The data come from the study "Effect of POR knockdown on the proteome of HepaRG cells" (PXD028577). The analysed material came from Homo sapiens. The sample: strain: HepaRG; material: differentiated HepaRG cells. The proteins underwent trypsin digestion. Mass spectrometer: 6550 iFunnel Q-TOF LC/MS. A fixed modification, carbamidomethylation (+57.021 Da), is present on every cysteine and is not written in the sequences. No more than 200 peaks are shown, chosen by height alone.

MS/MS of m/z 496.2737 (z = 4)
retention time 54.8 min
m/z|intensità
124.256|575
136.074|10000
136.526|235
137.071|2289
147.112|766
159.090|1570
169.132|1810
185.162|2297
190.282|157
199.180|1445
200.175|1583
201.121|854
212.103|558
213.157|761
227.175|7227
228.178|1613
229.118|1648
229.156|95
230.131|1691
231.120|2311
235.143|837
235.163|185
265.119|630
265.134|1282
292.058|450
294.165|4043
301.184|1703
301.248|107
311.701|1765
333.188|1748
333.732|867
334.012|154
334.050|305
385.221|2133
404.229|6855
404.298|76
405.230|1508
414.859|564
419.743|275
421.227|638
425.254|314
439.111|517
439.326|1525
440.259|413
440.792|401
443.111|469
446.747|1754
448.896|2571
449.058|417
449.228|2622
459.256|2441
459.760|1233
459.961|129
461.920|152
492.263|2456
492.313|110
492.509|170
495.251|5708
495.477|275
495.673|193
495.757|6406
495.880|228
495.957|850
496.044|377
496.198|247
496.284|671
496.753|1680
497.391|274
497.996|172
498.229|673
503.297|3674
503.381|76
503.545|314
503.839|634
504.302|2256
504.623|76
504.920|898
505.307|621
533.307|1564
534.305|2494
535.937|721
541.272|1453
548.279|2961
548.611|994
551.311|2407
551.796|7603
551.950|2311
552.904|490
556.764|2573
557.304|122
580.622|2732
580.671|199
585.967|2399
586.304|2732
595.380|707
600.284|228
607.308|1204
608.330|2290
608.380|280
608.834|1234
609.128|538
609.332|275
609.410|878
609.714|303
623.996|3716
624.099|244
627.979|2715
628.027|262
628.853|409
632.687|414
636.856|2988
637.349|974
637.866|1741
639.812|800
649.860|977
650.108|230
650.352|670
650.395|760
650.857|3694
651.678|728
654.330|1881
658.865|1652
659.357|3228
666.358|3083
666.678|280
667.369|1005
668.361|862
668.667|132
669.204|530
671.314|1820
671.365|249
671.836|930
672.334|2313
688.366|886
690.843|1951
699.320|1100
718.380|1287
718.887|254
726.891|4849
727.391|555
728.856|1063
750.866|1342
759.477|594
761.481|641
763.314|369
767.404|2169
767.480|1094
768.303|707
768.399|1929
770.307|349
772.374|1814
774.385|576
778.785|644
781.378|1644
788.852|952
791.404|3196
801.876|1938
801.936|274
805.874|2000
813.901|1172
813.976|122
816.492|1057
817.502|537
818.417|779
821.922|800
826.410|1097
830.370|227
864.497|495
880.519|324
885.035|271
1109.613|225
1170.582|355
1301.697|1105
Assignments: y1 at 147.112, y2 at 333.188, y3 at 404.229, y4 at 503.297, y5 at 666.358, y6 at 767.404, y11++ at 671.836, y12++ at 728.856, y13++ at 772.374, y14++ at 821.922, b2 at 227.175, b4 at 439.326, a2 at 199.180, Y immonium at 136.074, W immonium at 159.090, b2 iso1 at 228.178, y3 iso1 at 405.230
Likeliest peptide: LLIVSNPVDILTYVAWK and a potassium ion in place of a proton (+37.956 Da), position not fixed by the fragments
Assignment confidence: leaning, 80%
Other possibilities: LIIVSNPVDILTYVAWK plus a potassium ion in place of a proton (+37.956 Da), site not determined (doubtful, 10%)
The I/L forms fit the peaks equally well.